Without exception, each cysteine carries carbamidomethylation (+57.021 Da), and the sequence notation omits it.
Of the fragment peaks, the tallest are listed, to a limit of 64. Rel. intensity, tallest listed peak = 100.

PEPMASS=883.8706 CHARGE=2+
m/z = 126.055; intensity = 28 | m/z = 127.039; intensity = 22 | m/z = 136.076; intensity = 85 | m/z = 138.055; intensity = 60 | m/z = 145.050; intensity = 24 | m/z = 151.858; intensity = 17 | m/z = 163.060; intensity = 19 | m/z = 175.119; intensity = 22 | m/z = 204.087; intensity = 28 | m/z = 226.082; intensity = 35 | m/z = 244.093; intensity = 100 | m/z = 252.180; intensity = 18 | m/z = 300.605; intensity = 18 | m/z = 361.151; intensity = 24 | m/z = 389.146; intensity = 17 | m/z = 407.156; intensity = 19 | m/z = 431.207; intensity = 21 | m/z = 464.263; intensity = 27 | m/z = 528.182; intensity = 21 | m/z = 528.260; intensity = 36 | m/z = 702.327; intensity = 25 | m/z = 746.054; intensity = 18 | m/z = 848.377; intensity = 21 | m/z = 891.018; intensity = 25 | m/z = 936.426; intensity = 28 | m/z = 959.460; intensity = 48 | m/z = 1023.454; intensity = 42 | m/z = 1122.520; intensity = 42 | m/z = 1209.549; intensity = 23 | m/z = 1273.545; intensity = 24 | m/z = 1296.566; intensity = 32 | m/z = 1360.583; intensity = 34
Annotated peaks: 431.207 -> y(3) +HM[Oxidation]K, 528.260 -> y(4) +P, 702.327 -> y(6) +SS, 936.426 -> y(8) +SF, 1023.454 -> y(9) +S, 1273.545 -> y(11) +SY, 1360.583 -> y(12) +S, 244.093 -> b(2) +EN, 407.156 -> b(3) +Y, 464.263 -> y(4)-CH4SO, 959.460 -> y(9)-CH4SO, 1122.520 -> y(10)-CH4SO, 1209.549 -> y(11)-CH4SO, 226.082 -> b(2)-H2O, 389.146 -> b(3)-H2O, 136.076 -> imm(Y)
Top candidate: ENYSSYSSFSSPHM[Oxidation]K
How sure: 99%
Calculated mass: 1765.7254 Da | Bonds covered: 8 of 14 | Organism: Homo sapiens | Residues whose order the peaks leave open: E1-N2, S5-Y6, S8-F9, H13-K15

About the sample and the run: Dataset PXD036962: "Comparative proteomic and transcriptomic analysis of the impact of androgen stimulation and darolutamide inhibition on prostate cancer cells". The biological material was derived from Homo sapiens. Sample conditions: strain: VCaP; material: prostate cancer cell line. The peptides come from proteins digested with trypsin. Spectra were acquired by HCD fragmentation; the instrument was Q Exactive Plus.